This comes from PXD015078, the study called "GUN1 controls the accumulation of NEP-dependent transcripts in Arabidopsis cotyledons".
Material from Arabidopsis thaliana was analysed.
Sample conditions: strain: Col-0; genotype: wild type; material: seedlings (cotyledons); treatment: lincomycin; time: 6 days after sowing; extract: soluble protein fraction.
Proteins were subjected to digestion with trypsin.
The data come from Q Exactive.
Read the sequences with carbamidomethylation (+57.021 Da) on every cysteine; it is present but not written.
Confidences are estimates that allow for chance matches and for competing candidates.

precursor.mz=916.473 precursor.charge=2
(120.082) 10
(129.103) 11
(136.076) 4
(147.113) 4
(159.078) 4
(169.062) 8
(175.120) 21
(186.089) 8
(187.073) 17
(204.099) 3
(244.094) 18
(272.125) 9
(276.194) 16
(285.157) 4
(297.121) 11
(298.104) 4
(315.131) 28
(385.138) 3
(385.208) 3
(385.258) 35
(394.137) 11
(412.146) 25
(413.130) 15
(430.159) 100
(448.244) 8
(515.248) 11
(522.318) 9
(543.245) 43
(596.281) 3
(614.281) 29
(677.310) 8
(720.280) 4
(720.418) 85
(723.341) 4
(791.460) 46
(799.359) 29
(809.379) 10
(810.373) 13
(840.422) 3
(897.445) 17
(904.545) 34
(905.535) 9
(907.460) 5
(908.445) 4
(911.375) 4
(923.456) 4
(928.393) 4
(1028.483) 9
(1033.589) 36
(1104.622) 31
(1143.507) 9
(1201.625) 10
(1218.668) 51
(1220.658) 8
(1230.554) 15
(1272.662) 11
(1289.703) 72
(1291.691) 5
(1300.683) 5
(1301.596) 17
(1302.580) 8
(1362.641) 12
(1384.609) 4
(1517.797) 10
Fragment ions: {"175.120": "y1 +R", "385.258": "y3 +PI", "522.318": "y4 +H", "720.418": "y6 +PT", "791.460": "y7 +A", "904.545": "y8 +L", "1033.589": "y9 +E", "1104.622": "y10 +A", "1218.668": "y11 +N", "1289.703": "y12 +A", "1517.797": "y14 +DI", "187.073": "b2 +S(fo)A", "315.131": "b3 +Q", "430.159": "b4 +D", "543.245": "b5 +I", "614.281": "b6 +A", "799.359": "b8 +NA", "1201.625": "y11-NH3", "1272.662": "y12-NH3", "169.062": "b2-H2O", "297.121": "b3-H2O", "298.104": "b3-NH3", "412.146": "b4-H2O", "413.130": "b4-NH3", "911.375": "b9-NH3", "159.078": "a2", "515.248": "a5", "907.460": "parent-H2O^2", "186.089": "internal AN", "244.094": "internal QD", "385.208": "internal AELA"}
Proposed sequence: S(fo)AQDIANAELAPTHPIR, 45%; or (fo)-SAQDIANAELAPTHPIR, 40%